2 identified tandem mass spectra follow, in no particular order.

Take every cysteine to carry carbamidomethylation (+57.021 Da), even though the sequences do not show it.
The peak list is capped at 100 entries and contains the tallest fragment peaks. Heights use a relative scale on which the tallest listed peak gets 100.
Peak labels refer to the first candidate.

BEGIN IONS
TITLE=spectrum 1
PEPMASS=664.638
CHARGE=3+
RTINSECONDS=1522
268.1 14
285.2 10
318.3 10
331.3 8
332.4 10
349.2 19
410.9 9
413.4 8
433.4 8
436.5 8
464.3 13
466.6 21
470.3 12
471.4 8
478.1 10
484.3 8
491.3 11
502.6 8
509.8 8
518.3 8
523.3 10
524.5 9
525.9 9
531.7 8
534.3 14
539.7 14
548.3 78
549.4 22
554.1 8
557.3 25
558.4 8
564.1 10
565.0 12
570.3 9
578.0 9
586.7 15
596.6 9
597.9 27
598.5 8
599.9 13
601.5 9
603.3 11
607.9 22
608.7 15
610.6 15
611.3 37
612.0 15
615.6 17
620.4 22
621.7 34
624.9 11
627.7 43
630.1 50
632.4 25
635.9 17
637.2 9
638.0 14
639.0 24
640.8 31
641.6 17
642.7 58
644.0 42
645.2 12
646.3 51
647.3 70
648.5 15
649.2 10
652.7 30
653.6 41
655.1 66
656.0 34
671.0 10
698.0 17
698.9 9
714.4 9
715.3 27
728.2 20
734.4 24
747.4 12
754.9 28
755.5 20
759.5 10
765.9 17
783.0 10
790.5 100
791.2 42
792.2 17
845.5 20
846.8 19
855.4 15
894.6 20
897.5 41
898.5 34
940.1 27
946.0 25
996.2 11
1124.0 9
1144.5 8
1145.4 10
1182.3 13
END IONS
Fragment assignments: 790.5 [y14²⁺]; 548.3 [y5]; 630.1 [b11²⁺]; 897.5 [y8]; 640.8 [y11²⁺]; 754.9 [y13²⁺]; 940.1 [y17²⁺]; 734.4 [y7]; 549.4 [y5+i]; 845.5 [b16²⁺ or y15-H2O²⁺]; 698.0 [y12²⁺]; 285.2 [b3 or y2-H2O]; 413.4 [b4]; 598.5 [b6]; 484.3 [b5]
Putative IDs:
* LGNQANNM(+15.99)HVYADSTGQR (almost certain, 99%)
Modifications: oxidation on M8; Calculated monoisotopic mass: 1990.8915 Da; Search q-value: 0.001

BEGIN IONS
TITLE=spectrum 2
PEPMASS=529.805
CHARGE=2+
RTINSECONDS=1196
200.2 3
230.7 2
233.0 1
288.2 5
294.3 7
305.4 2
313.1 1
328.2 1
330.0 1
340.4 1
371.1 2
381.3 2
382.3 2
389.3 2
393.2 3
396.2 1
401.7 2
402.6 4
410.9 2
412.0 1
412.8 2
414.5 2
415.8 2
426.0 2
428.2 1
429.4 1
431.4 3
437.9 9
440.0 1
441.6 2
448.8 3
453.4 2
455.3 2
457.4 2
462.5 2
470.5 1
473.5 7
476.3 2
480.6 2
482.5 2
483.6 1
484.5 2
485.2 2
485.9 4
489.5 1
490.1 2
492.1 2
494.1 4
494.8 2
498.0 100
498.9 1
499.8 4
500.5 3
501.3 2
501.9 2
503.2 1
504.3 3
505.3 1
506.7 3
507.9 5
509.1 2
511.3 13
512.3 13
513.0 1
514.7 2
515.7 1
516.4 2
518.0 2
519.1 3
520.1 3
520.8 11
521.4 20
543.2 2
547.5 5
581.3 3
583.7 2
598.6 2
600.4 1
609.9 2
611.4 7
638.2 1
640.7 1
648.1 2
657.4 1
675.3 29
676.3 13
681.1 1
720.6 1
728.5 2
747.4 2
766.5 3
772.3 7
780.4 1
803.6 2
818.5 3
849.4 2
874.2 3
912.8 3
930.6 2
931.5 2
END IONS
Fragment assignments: 675.3 [y6]; 676.3 [y6+i]; 520.8 [precursor-H2O²⁺]; 437.9 [y8²⁺]; 294.3 [y2]; 393.2 [y3]
Putative IDs:
* LAAKPNAVM(+15.99)K (almost certain, 98%)
Modifications: oxidation on M9; Calculated monoisotopic mass: 1057.5954 Da; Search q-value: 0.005

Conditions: Proteins were proteolysed with trypsin. Which instrument and fragmentation? LTQ Orbitrap XL and CID. Fragment masses are of low resolution, good to about 0.5 m/z.